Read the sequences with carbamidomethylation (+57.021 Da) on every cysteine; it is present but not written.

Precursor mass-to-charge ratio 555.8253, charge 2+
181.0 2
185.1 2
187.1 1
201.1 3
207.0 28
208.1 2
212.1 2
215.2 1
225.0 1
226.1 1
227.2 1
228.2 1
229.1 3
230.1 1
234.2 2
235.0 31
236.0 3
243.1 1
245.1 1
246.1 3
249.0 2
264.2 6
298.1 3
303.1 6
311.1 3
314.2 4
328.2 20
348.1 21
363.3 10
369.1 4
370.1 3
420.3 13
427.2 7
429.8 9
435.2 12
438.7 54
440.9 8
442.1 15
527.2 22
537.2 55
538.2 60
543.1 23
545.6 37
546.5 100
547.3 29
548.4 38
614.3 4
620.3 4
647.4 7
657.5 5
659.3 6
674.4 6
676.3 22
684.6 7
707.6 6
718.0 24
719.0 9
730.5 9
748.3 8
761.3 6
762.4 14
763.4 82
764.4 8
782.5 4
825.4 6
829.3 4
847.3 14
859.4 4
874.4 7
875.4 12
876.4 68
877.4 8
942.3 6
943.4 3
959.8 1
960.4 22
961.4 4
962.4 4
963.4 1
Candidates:
1. SFLSQGQVLK(+4.03): secure, 99%
Calculated mass: 1109.6383 Da; Mass error: -2.0 ppm; Backbone bonds with an ion: 8 of 9; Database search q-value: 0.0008; Stretches of unproven order: S1-F2
Interpreted peaks: [(207.0, "a2"), (235.0, "b2"), (246.1, "y2-H2O"), (264.2, "y2"), (348.1, "b3"), (363.3, "y3"), (429.8, "y8-H2O^2"), (435.2, "b4"), (438.7, "y8^2"), (546.5, "p-H2O^2"), (548.4, "y5"), (620.3, "b6"), (659.3, "y6-NH3"), (676.3, "y6"), (748.3, "b7"), (763.4, "y7"), (764.4, "y7 isotope"), (829.3, "b8-H2O"), (847.3, "b8"), (859.4, "y8-NH3"), (876.4, "y8"), (877.4, "y8 isotope"), (942.3, "b9-H2O"), (960.4, "b9"), (961.4, "b9 isotope")]

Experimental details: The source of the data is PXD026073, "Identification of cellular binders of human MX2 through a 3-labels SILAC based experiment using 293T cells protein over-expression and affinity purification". Organism(s): Homo sapiens. The study searches for cellular proteins that bind the interferon-induced antiviral protein MX2 in human 293T cells. Tagged MX2, MX1, the MX2 R11-13A mutant, GFP or GFP fused to the MX2 amino-terminal domain, or empty vector were over-expressed in cells labelled by 3-plex SILAC, affinity purified, pooled and compared by binding protein ratios. Sample conditions: strain: 293T; material: cell lysate; extract: streptavidin affinity purification. Digest: trypsin. For these measurements the instrument was LTQ Orbitrap Velos. Fragments were measured at unit resolution, so match them within 0.5 m/z.